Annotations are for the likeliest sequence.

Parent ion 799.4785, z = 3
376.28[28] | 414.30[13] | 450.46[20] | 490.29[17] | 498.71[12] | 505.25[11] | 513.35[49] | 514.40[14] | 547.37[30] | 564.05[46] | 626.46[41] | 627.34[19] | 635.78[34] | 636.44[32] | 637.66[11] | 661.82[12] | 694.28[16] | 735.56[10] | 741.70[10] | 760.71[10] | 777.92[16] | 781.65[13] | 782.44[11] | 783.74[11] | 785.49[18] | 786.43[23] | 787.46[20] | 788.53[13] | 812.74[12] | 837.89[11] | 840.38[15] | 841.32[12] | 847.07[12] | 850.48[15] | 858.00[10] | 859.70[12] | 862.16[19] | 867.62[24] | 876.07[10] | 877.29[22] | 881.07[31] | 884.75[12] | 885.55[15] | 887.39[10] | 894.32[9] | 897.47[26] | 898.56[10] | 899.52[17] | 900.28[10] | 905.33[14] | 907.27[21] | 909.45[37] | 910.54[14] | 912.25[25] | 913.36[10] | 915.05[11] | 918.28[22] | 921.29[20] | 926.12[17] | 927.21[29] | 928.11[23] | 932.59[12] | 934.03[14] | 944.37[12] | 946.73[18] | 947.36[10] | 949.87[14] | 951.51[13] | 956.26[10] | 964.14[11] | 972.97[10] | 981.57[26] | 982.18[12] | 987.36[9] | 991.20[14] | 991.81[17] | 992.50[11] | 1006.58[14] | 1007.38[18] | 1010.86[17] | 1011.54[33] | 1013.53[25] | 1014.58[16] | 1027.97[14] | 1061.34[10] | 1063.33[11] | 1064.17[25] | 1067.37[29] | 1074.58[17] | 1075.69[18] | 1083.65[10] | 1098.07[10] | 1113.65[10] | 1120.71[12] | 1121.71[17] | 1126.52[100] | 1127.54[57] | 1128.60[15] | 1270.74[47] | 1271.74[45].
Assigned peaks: 376.28 is y1, 513.35 is y2, 626.46 is y3, 1074.58 is y7, 1270.74 is y9, 635.78 is y9(2+), 414.30 is b2, 786.43 is b6, 899.52 is b7, 1013.53 is b8, 1126.52 is b9, 564.05 is b9(2+), 735.56 is b12(2+), 1011.54 is b17(2+), 661.82 is b11(2+) or y16(3+), 514.40 is y2 iso1, 627.34 is y3 iso1, 1014.58 is b8 iso1, 1127.54 is b9 iso1, 1271.74 is y9 iso1
Best candidate: [TMT6plex]-IASGNNLNIPVFSTLIHK[TMT6plex] 0.99
Theoretical neutral mass: 2395.3993 Da
Precursor error: +6.0 ppm
Matched intensity: 34%
Bonds covered: 10 of 17
Source protein: Glycerol-3-phosphate acyltransferase 1, mitochondrial (Gpam, Q61586)
Taxon: Mus musculus
Order taken from the database: I1-A2, S3-N6, P10-V11, S13-L15

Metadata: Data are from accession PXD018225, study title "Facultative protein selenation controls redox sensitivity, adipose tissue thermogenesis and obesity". The sample was taken from Mus musculus. The proteins had been digested by trypsin. Setup: LTQ Orbitrap Velos, CID. Expect fragment mass errors of up to 0.5 m/z.